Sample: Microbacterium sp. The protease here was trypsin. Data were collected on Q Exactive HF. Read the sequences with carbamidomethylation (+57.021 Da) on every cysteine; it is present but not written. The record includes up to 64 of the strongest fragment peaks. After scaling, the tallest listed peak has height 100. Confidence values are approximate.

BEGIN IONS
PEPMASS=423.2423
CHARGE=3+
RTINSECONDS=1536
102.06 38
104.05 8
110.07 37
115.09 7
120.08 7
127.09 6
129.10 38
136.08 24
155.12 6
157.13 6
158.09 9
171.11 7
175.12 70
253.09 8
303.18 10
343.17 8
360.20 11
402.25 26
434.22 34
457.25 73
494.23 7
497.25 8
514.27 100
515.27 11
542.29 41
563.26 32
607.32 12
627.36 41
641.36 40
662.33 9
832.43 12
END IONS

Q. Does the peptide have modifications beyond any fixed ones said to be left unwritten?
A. Nope.

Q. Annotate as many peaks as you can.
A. 158.09: y1-17, 171.11: int AV, 175.12: y1, 360.20: y3, 457.25: y4, 514.27: y5, 542.29: b5, 627.36: y6, 641.36: b6

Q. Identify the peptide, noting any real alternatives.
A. KNDLAVLGPNAR
Conf.: 99%
Likely interfering peptide: LADHGLVEMQR, 3+, precursor 423.55. Ions: 303.18: y2, 434.22: y3, 494.23: b5, 563.26: y4, 607.32: b6, 662.33: y5, 832.43: y7